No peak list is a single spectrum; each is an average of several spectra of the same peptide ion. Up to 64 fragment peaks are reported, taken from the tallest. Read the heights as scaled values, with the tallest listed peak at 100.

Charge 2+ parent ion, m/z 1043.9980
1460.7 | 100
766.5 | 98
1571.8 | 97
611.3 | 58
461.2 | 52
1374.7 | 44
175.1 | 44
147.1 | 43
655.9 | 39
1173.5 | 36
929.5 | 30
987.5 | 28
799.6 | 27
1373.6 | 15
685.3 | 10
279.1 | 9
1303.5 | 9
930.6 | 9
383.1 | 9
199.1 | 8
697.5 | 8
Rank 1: DGVVQQSAEGEGINEIGEQK
Chance of being right: 0.90
Modifications: none
Theoretical neutral mass: 2085.9815 Da
Cleavages seen: 6 of 19
Order not fixed by the main ion series: D1-Q6, A8-E9, G10-E11, G12-I16, G17-Q19
Fragment matches:
147.1: y1
461.2: y4
685.3: y6-18
697.5: b7-17
799.6: y7-18
987.5: y9
1173.5: y11
1373.6: y13
1460.7: y14

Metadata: The sample analysed here came from Zea mays. The peptide ions were fragmented by HCD. Fragments were measured at unit resolution, so match them within 0.5 m/z.